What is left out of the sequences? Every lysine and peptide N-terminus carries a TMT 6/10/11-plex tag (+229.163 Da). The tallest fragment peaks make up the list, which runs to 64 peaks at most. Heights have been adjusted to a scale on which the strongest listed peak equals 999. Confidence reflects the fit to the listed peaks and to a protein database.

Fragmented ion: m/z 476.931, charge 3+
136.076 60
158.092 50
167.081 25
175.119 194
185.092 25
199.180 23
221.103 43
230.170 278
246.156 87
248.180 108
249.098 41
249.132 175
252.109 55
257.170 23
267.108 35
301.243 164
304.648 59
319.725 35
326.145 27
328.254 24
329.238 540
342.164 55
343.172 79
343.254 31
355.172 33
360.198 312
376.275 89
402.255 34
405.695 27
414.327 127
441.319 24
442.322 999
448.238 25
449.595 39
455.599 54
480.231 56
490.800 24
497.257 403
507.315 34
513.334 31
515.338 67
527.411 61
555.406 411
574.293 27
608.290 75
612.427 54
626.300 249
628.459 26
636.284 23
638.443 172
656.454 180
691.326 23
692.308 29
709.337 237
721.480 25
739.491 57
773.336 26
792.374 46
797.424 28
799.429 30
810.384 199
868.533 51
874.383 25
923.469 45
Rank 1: VIITM[+15.9949]EHNAR, 0.99
Mods: oxidation on M5; Molecular formula: C58[13C]4H106N17[15N]O18S; Explained intensity: 82%; Backbone bonds with an ion: 9 of 9; Neutral mass: 1427.771 Da
Interpreted peaks:
136.076 60 none
158.092 50 y1-NH3
167.081 25 none
175.119 194 y1
185.092 25 none
199.180 23 none
221.103 43 none
230.170 278 whole tag
246.156 87 y2
248.180 108 none
249.098 41 int(EH-H2O)
249.132 175 y4²⁺
252.109 55 int(HN)
257.170 23 none
267.108 35 int(EH)
301.243 164 a1
304.648 59 y5-H2O²⁺
319.725 35 none
326.145 27 none
328.254 24 none
329.238 540 b1
342.164 55 none
343.172 79 y3-NH3
343.254 31 none
355.172 33 none
360.198 312 y3
376.275 89 none
402.255 34 none
405.695 27 none
414.327 127 a2
441.319 24 none
442.322 999 b2
448.238 25 none
449.595 39 none
455.599 54 precursor-CH4SO³⁺
480.231 56 y4-NH3
490.800 24 none
497.257 403 y4
507.315 34 none
513.334 31 none
515.338 67 none
527.411 61 a3
555.406 411 b3
574.293 27 none
608.290 75 y5-H2O
612.427 54 none
626.300 249 y5
628.459 26 a4
636.284 23 none
638.443 172 b4-H2O
656.454 180 b4
691.326 23 none
692.308 29 none
709.337 237 y6-CH4SO
721.480 25 none
739.491 57 b5-CH4SO
773.336 26 y6
792.374 46 none
797.424 28 none
799.429 30 none
810.384 199 y7-CH4SO
868.533 51 b6-CH4SO
874.383 25 y7
923.469 45 y8-CH4SO

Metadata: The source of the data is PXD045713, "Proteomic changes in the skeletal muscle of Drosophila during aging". The material is from Drosophila melanogaster. Experimental condition: run type: fraction series; strain: w1118; material: thorax (skeletal muscle), male; mixed conditions: age 1 week and 8 weeks; fraction: 2. Digest: trypsin. Fragmentation: HCD; instrument: Orbitrap Fusion.